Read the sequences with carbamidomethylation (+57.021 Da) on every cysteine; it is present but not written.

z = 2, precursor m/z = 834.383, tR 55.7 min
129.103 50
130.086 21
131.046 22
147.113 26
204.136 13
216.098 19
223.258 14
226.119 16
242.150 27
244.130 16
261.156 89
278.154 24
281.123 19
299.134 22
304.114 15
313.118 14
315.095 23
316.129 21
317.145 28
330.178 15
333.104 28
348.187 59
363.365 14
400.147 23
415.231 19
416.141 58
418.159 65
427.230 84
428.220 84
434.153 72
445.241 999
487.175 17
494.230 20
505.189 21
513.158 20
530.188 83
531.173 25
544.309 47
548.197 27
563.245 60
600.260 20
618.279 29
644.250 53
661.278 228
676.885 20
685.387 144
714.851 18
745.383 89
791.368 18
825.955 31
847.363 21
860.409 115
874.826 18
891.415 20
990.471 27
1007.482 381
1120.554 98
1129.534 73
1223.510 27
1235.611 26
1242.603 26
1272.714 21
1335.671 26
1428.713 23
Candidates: {"(+43.01)-SSDTNIFDSNVPSNK": 0.99}
Modifications: carbamylation on the N-terminus
Calculated monoisotopic mass: 1666.7435 Da
Explained intensity: 77%
Backbone bonds with an ion: 12 of 14
Measured neutral mass: 1666.751 Da
Ion assignments:
445.241	y4
1007.482	y9
661.278	b6
860.409	y8
1120.554	y10
261.156	y2
745.383	y7
428.220	y4-NH3
427.230	y4-H2O
530.188	b5-H2O
434.153	b4
418.159	internal SDTN
348.187	y3
416.141	b4-H2O
644.250	b6-NH3
129.103	y1-H2O
544.309	y5
333.104	b3
548.197	b5
1223.510	b11
147.113	y1
1335.671	y12
531.173	b5-NH3
315.095	b3-H2O
299.134	internal PSN
131.046	b1
130.086	y1-NH3
281.123	internal PSN-H2O
216.098	internal TN
244.130	y2-NH3
330.178	y3-H2O
304.114	internal SDT

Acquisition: The sample originates from Homo sapiens. The sample: strain: U2OS; treatment: hydroxyurea; time: 2 h; extract: His10-SUMO-2 conjugate purification (denaturing). Cleavage enzyme: trypsin. Ion dissociation was performed by HCD.